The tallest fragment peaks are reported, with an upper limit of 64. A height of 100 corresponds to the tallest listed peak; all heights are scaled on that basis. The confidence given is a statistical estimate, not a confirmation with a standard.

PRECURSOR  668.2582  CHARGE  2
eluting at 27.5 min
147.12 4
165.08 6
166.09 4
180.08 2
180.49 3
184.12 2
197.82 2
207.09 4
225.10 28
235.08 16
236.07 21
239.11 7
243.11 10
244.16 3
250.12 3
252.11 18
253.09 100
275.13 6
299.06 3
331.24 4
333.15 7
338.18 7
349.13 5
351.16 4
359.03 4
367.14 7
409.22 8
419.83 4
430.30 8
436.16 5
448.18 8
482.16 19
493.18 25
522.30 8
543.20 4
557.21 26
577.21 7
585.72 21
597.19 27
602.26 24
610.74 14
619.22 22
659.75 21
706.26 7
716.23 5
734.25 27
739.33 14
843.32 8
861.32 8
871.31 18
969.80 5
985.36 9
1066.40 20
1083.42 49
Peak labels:
166.09  y1
351.16  y3
602.26  y5
739.33  y6
1083.42  y9
610.74  y10 2+
253.09  b2
367.14  b3
482.16  b4
597.19  b5
734.25  b6
871.31  b7
436.16  b7 2+
985.36  b8
493.18  b8 2+
557.21  b9 2+
585.72  b10 2+
333.15  y3-H2O
448.18  y4-NH3
1066.40  y9-NH3
235.08  b2-H2O
349.13  b3-H2O
577.21  b10-NH3 2+
225.10  a2
706.26  a6
843.32  a7
659.75  prec-NH3 2+
243.11  int NQ
252.11  int HN
275.13  int HH
Rank 1: DHNDDHHNQGF, near certain
Modified residues: none
Calculated mass: 1334.5024 Da
Precursor error: -0.4 ppm
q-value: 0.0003
Residues whose order the peaks leave open: none

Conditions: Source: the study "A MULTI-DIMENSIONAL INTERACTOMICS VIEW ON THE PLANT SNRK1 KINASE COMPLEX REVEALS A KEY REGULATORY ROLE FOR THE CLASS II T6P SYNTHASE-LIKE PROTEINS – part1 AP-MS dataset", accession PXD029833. Sample species: Arabidopsis thaliana. The sample was digested using trypsin.